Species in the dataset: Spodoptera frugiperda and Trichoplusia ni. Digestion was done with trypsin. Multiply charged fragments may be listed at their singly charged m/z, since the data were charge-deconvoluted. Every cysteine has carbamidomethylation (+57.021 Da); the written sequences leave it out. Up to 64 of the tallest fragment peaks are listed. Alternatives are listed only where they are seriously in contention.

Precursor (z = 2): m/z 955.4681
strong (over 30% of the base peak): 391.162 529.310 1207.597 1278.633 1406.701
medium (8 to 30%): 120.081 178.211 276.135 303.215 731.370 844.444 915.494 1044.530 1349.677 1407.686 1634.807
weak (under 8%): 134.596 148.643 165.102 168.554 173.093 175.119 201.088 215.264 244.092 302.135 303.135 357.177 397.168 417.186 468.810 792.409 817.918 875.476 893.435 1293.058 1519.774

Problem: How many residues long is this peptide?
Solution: 17 residues long.

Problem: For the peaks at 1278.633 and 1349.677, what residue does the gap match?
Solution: Peak-to-peak difference 71.044; matches alanine (A), residue mass 71.037.

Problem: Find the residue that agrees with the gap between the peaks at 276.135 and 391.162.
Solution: Subtraction gives 115.027, which matches the residue mass of aspartate (D) (115.027).

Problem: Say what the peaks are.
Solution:
* 175.119 = y1
* 303.215 = y2
* 529.310 = y4
* 731.370 = y6
* 915.494 = y8
* 1044.530 = y9
* 1207.597 = y10
* 1278.633 = y11
* 1349.677 = y12
* 1406.701 = y13
* 1519.774 = y14
* 1634.807 = y15
* 276.135 = b2
* 391.162 = b3
* 173.093 = EA-CO internal
* 201.088 = EA internal
* 244.092 = QD internal
* 357.177 = QDL internal
* 120.081 = imm F

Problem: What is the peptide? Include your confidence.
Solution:
#1 FQDLGAAYEALSDPEKR | 99%

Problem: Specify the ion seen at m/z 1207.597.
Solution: Ion: y10. m/z: 1207.597. Corresponds to the last 10 residues (YEALSDPEKR), charge 1+.